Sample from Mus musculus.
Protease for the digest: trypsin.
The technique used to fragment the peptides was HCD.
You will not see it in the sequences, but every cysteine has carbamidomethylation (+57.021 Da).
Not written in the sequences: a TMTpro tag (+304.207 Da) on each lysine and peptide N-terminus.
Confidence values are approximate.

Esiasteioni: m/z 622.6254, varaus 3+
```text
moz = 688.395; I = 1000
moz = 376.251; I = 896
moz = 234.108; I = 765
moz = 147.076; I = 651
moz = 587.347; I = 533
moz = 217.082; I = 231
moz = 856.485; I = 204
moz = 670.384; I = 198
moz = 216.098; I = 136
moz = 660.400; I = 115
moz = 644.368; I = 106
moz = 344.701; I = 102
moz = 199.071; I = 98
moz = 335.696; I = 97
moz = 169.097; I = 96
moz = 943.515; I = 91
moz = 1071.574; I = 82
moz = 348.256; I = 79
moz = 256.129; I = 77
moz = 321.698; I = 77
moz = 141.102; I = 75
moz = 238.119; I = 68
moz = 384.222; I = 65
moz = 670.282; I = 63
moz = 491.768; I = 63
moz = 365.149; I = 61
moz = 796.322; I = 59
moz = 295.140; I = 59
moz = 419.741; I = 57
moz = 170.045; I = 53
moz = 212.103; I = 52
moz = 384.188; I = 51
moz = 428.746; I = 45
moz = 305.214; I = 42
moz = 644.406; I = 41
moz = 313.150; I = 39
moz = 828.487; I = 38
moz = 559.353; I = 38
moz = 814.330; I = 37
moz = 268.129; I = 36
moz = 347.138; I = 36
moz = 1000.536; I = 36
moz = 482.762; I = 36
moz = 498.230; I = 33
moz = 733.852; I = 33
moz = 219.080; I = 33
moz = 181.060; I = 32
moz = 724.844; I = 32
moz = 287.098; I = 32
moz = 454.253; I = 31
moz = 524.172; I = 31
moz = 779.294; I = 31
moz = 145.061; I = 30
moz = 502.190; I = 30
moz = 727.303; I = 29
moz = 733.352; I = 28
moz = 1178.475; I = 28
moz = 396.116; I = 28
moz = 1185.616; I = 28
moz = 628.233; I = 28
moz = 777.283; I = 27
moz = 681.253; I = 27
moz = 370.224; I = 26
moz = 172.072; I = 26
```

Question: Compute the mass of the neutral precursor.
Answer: Neutral mass = 3 × (m/z − 1.00728) = 1864.854 Da.

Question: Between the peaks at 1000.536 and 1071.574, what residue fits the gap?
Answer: The observed gap, 71.038, agrees with the residue mass of alanine (A), 71.037.

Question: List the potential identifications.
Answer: APNTPASGANGDGSMSQ [high]

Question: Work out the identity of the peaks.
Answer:
147.076: y1
234.108: y2
365.149: y3
681.253: y7
1178.475: y13
376.251: b1
587.347: b3
688.395: b4
856.485: b6
943.515: b7
1000.536: b8
1071.574: b9
1185.616: b10
216.098: y2-18
217.082: y2-17
347.138: y3-18
777.283: y8-18
670.384: b4-18
348.256: a1
559.353: a3
660.400: a4
828.487: a6
141.102: int(PA-28)
145.061: int(SG)
169.097: int(PA)
172.072: int(NG)
212.103: int(PN)
219.080: int(SM)
238.119: int(PAS-18)
256.129: int(PAS)
287.098: int(NGD)
295.140: int(PNT-18)
313.150: int(PNT)
384.188: int(NTPA)
498.230: int(PASGAN)
305.214: whole tag

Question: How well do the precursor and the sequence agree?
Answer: Error -0.1 ppm vs. calculated m/z 622.6255.

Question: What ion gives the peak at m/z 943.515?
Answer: Peak m/z 943.515 -> b7: the first 7 residues (APNTPAS), charge 1+.

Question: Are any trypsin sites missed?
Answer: Zero missed sites.

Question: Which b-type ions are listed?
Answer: b1, b3, b4, b6, b7, b8, b9 and b10.